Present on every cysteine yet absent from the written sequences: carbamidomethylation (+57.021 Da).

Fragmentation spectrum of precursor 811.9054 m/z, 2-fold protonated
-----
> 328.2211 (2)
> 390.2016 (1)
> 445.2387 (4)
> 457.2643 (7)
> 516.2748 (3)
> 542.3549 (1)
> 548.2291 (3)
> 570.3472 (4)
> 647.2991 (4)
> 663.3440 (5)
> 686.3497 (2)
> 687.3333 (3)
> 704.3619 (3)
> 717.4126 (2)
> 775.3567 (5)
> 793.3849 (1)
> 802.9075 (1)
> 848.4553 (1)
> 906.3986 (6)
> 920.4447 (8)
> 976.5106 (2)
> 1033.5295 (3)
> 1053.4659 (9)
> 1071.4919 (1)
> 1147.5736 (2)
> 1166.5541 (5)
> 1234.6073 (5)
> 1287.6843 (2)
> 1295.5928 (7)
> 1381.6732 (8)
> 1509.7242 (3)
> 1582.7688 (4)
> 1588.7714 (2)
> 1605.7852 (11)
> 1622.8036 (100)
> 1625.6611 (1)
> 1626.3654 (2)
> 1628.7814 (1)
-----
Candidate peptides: {"LK[hydroxyisobutyryl]EIFMQVEDER": 0.90}
Modifications: hydroxyisobutyrylation on K2; Mass error: -3.6 ppm; Backbone bonds with an ion: 8 of 11; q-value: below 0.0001; Protein: Myosin-10 (Myh10, Q61879); Residues: 1851-1862
Assigned peaks: {"y4": 548.2291, "y5": 647.2991, "y6": 775.3567, "y7": 906.3986, "y8": 1053.4659, "y9": 1166.5541, "y10": 1295.5928, "y11": 1509.7242, "b2": 328.2211, "b3": 457.2643, "b4": 570.3472, "b5": 717.4126, "b6": 848.4553, "b7": 976.5106, "a4": 542.3549, "prec-H2O++": 802.9075, "prec": 1622.8036, "int. EIF": 390.2016}

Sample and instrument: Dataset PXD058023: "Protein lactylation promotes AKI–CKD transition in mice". The sample originates from Mus musculus. Sample details: material: kidney. The enzyme used for digestion was trypsin. Analysis was carried out on timsTOF Pro. Fragment m/z values are singly charged equivalents where a charge could be assigned, and as recorded otherwise.